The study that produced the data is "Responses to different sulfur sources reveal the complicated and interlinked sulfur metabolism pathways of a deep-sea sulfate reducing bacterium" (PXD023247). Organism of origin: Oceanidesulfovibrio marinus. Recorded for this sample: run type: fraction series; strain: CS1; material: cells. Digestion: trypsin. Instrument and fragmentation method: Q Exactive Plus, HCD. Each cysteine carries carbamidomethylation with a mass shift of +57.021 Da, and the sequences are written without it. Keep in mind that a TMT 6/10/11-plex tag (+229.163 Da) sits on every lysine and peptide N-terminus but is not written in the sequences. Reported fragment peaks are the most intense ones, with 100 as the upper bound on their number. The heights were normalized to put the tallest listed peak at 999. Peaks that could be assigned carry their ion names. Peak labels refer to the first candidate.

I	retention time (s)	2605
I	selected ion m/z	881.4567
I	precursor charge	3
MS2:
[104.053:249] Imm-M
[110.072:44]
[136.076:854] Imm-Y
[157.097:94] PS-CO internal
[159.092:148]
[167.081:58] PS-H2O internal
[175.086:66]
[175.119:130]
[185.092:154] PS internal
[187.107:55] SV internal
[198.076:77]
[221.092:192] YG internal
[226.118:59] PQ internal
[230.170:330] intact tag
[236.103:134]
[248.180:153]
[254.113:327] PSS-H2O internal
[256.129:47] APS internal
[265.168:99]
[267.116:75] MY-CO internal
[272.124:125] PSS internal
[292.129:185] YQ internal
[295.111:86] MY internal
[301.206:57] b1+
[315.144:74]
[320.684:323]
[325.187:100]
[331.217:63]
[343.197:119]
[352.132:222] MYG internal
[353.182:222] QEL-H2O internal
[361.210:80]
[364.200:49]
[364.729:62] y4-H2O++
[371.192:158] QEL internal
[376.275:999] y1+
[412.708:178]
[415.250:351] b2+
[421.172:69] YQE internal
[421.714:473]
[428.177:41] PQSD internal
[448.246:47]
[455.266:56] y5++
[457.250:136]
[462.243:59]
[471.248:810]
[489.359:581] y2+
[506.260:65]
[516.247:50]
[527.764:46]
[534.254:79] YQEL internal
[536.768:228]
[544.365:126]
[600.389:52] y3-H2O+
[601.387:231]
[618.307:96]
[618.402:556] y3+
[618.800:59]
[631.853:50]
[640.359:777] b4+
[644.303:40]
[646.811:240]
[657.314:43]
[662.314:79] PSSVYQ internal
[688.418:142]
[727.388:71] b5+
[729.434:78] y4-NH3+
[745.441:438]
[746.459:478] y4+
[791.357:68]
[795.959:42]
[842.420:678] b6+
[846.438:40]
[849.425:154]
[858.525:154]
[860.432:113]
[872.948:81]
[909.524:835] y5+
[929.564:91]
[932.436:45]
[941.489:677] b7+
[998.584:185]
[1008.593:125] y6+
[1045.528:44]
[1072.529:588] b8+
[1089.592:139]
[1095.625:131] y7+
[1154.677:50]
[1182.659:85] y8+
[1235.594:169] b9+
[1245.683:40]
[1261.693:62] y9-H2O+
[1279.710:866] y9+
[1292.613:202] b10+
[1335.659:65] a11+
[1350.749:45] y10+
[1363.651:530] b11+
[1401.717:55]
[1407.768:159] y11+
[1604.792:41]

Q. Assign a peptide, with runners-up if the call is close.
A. ANPQSDVMYGAPSSVYQELK (prob. 0.99)

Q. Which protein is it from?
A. Extracellular solute-binding protein (E8L03_03190, A0ABX6NDW9), residues 78 to 97 (other genes whose proteins hold it: 1).

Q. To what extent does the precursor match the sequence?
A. From the calculated m/z, 881.4561, an error of +0.7 ppm follows.

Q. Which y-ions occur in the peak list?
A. y1, y2, y3, y4, y5, y6, y7, y8, y9, y10 and y11.

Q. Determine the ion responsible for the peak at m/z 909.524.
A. The m/z 909.524 peak is y5+, meaning the last 5 residues (YQELK), charge 1+.